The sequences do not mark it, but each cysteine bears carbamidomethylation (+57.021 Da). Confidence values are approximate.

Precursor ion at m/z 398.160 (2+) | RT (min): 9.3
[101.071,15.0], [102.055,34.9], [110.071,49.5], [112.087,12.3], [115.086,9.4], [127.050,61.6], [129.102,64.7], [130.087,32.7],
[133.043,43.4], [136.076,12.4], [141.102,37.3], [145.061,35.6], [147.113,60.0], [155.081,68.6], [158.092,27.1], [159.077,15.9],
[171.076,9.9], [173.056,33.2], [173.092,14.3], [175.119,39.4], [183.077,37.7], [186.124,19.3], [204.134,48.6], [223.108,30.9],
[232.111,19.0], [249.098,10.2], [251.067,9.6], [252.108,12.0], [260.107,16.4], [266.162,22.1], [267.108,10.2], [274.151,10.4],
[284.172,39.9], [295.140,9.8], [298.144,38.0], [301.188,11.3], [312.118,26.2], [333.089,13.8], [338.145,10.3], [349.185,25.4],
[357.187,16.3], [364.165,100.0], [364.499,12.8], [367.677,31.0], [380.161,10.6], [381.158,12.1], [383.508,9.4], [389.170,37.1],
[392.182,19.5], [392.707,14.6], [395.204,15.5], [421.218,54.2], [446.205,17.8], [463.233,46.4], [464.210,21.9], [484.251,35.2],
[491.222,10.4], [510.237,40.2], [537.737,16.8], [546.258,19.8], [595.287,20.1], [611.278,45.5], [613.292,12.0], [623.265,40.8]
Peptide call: GDCVCGK
Certainty: 98%
Molecular formula: C29H50N10O12S2; Calculated mass: 794.3051 Da; Explained intensity: 32%; Observed mass: 794.305 Da
Fragment ions:
129.102 → y_1-H2O+
130.087 → y_1-NH3+
133.043 → imm C(cam)
145.061 → a_2+
147.113 → y_1+
173.056 → b_2+
186.124 → y_2-H2O+
204.134 → y_2+
333.089 → b_3+
364.165 → y_3+
446.205 → y_4-NH3+
463.233 → y_4+
623.265 → y_5+

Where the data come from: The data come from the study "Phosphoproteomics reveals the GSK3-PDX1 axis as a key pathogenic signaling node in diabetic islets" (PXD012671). The study covers Homo sapiens and Mus musculus. Sample conditions: material: pancreatic islets. Proteolysis: trypsin. Fragmentation: HCD; instrument: Q Exactive.